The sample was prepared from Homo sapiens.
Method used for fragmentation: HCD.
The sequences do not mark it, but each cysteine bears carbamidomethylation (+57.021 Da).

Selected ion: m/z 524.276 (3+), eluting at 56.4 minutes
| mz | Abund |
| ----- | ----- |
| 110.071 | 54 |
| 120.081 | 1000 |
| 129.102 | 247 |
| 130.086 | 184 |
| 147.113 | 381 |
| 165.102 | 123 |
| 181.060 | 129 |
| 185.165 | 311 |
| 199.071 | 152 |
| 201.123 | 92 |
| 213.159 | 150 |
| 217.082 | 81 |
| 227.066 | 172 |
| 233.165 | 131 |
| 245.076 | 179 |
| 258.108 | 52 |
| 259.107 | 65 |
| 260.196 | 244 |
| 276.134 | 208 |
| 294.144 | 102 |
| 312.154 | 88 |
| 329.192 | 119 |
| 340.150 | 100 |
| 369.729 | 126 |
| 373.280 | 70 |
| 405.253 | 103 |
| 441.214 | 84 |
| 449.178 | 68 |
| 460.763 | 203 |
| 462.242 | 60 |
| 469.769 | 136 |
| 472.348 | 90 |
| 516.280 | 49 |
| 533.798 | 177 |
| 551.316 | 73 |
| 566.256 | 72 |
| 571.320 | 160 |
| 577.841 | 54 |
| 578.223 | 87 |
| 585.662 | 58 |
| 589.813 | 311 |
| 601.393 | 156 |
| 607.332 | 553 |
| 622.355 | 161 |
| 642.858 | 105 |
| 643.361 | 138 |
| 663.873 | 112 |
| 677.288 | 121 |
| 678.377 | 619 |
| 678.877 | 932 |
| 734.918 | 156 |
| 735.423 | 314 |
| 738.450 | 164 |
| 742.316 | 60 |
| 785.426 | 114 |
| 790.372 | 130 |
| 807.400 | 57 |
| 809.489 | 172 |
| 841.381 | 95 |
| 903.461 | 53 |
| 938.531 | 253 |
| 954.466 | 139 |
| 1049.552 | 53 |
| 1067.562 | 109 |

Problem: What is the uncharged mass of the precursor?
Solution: (m/z − 1.00728) × 3 = 1569.806 Da.

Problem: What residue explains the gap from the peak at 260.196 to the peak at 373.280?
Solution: Delta = 113.084; match: leucine or isoleucine (L/I) (residue mass 113.084).

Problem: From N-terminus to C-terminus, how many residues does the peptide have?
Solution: Residue count: 13.

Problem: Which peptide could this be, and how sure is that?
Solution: EDLFQEAHEVILK (99%)

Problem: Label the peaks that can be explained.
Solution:
  110.071 immonium H
  120.081 immonium F
  129.102 y1-H2O
  130.086 y1-NH3
  147.113 y1
  185.165 VI-CO internal
  213.159 VI internal
  217.082 a2
  227.066 b2-H2O
  245.076 b2
  258.108 QE internal
  260.196 y2
  276.134 FQ internal
  340.150 b3-H2O
  369.729 y6++
  373.280 y3
  460.763 y8-H2O++
  469.769 y8++
  472.348 y4
  533.798 y9++
  601.393 y5
  607.332 y10++
  663.873 y11++
  738.450 y6
  809.489 y7
  938.531 y8
  1049.552 y9-NH3

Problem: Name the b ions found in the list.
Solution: b2.

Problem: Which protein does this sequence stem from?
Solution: Glutathione S-transferase theta-1 (GSTT1, P30711), residues 204 to 216.